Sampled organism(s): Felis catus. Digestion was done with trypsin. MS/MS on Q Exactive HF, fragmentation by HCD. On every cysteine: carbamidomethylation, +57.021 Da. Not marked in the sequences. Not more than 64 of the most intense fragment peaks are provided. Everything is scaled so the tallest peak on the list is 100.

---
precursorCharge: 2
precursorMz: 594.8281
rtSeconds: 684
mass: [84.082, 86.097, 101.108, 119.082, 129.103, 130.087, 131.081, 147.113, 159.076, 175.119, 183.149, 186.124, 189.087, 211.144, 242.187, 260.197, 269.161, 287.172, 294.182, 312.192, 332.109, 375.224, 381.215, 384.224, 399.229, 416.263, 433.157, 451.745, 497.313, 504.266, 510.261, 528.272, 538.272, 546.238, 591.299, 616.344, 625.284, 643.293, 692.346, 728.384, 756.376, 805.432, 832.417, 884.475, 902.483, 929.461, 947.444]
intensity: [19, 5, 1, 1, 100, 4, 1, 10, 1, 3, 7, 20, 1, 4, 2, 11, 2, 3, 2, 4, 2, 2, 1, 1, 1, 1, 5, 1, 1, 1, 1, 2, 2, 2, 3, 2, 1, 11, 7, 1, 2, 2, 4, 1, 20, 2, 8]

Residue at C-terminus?
Lysine, K.

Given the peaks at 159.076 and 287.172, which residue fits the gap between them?
The gap comes to 128.096. The residue that fits is lysine (K), residue mass 128.095.

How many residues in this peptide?
11 amino acid residues.

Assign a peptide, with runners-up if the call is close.
TGKPITSEDIK - 0.99

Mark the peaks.
y1-H2O at 129.10; y8 at 902.48; immonium K-NH3 at 84.08; y2 at 260.20; int PITSED at 643.29; y1 at 147.11; y6 at 692.35; immonium L/I at 86.10; int TSED at 433.16; y1-NH3 at 130.09; int PIT at 312.19; b3 at 287.17; y5 at 591.30; y7 at 805.43; y3 at 375.22; b3-H2O at 269.16; int SED at 332.11; y2-H2O at 242.19; int PIT-H2O at 294.18; b9 at 929.46; y8²⁺ at 451.75; b2 at 159.08; y4 at 504.27; y8-H2O at 884.48; immonium K at 101.11; a2 at 131.08; b4 at 384.22; b5 at 497.31